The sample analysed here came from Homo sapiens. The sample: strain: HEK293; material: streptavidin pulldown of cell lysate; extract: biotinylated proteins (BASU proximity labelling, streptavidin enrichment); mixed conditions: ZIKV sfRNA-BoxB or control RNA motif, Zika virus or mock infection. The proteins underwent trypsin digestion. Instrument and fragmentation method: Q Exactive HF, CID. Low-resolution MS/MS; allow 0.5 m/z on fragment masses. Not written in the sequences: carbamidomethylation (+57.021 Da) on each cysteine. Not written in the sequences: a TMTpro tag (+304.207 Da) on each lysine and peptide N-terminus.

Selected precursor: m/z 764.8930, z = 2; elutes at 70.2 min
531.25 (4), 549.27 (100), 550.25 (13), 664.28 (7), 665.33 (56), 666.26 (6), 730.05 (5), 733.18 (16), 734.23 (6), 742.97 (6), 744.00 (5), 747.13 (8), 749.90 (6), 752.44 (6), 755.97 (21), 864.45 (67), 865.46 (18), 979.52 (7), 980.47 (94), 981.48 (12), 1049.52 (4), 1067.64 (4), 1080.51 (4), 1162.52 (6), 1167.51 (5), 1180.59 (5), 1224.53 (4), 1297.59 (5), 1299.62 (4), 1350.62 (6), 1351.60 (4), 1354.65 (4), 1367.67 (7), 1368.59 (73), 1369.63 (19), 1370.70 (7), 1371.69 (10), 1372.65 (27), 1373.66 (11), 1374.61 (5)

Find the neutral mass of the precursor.
Multiplying (m/z − 1.00728) by 2 gives a neutral mass of 1527.771 Da.

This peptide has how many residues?
Its length is 12 residues.

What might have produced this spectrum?
GSTDSLDSLSSR (very strong)

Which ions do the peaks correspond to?
549.27 y5; 664.28 y6; 864.45 y8; 979.52 y9; 1080.51 y10; 1167.51 y11; 550.25 b3; 665.33 b4; 752.44 b5; 865.46 b6; 980.47 b7; 1067.64 b8; 1180.59 b9; 1354.65 b11; 531.25 y5-H2O; 1049.52 b8-H2O; 1162.52 b9-H2O; 755.97 precursor-H2O(2+); 666.26 b4+i; 981.48 b7+i

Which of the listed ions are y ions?
y5, y6, y8, y9, y10 and y11.